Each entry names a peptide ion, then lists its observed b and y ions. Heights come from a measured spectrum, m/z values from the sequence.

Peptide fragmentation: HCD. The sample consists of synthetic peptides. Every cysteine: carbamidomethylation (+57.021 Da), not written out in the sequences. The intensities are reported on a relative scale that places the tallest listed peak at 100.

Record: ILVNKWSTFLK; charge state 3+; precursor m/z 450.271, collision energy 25
147.113	5	y1
227.175	18	b2
260.197	3	y2
407.265	2	y3
455.263	8	y7^2
508.313	3	y4
512.285	23	y8^2
561.819	100	y9^2
595.345	10	y5
618.361	76	y10^2
781.424	17	y6
909.519	6	y7
1023.562	5	y8
1089.609	1	b9

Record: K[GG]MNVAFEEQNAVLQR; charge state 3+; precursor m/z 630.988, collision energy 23
175.119	21	y1
303.178	31	y2
329.671	5	b5^2
350.709	6	y6^2
374.186	11	b2
403.205	7	b6^2
414.738	13	y7^2
416.262	83	y3
467.726	20	b7^2
479.259	15	y8^2
488.229	8	b3
515.330	87	y4
532.247	18	b8^2
586.367	65	y5
587.297	41	b4
596.277	11	b9^2
617.315	11	y10^2
652.833	7	y11^2
653.298	23	b10^2
658.334	80	b5
688.817	56	b11^2
700.410	100	y6
738.351	13	b12^2
794.893	7	b13^2
805.403	71	b6
828.469	47	y7
934.445	57	b7
957.511	25	y8
1063.488	29	b8
1086.554	12	y9

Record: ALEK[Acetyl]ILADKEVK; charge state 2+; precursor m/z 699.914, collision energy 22
147.113	60	y1
185.128	17	b2
246.181	100	y2
314.171	11	b3
375.224	10	y3
484.277	39	b4
503.319	52	y4
543.332	22	y9^2
577.327	5	b10^2
597.361	44	b5
607.853	63	y10^2
618.346	20	y5
664.395	18	y11^2
689.383	57	y6
710.445	24	b6
781.482	10	b7
802.467	67	y7
896.509	26	b8
915.551	44	y8
1085.656	20	y9
1153.646	63	b10
1214.699	13	y10
1252.715	30	b11

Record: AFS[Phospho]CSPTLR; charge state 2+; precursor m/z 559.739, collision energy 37
175.119	34	y1
219.113	13	b2
243.655	12	y4^2
288.203	8	y2
386.111	3	b3
389.251	13	y3
486.303	100	y4
573.336	68	y5
733.366	38	y6
900.365	6	y7

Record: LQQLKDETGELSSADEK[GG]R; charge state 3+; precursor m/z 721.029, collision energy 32
175.119	7	y1
242.150	30	b2
331.167	1	y4^2
366.685	2	y5^2
370.208	14	b3
410.201	5	y6^2
417.257	14	y2
453.717	6	y7^2
478.756	1	b8^2
483.293	7	b4
507.267	2	b9^2
510.259	3	y8^2
546.299	24	y3
571.788	8	b10^2
661.326	35	y4
671.846	2	b12^2
715.362	4	b13^2
726.414	3	b6
732.363	37	y5
819.396	65	y6
839.898	7	y14^2
855.457	6	b7
896.440	4	y15^2
906.428	100	y7
956.505	4	b8
960.469	4	y16^2
1013.526	7	b9
1019.512	20	y8
1024.498	2	y17^2
1142.569	26	b10
1148.554	3	y9
1205.576	5	y10
1255.653	2	b11
1306.623	3	y11
1435.666	2	y12
1550.693	2	y13

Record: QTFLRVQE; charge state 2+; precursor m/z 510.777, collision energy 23
148.060	39	y1
230.114	32	b2
276.119	23	y2
373.221	9	b6^2
375.187	12	y3
377.182	6	b3
396.224	22	y6^2
437.251	25	b7^2
446.748	4	y7^2
531.289	68	y4
644.373	42	y5
646.367	7	b5
745.436	20	b6
791.441	100	y6
873.494	7	b7
892.489	19	y7

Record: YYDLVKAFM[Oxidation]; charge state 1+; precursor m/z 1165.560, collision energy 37
166.053	7	y1
313.122	7	y2
327.134	18	b2
442.161	100	b3
512.254	6	y4
555.245	6	b4
654.313	1	b5
853.445	4	b7

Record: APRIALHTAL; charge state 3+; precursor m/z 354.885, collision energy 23
132.102	18	y1
203.139	4	y2
219.645	2	b4^2
255.163	2	b5^2
304.187	3	y3
325.198	3	b3
380.235	24	b7^2
430.759	64	b8^2
438.282	5	b4
441.246	3	y4
447.780	7	y8^2
466.277	29	b9^2
496.306	100	y9^2
509.319	2	b5
554.330	4	y5
622.404	12	b6
625.367	2	y6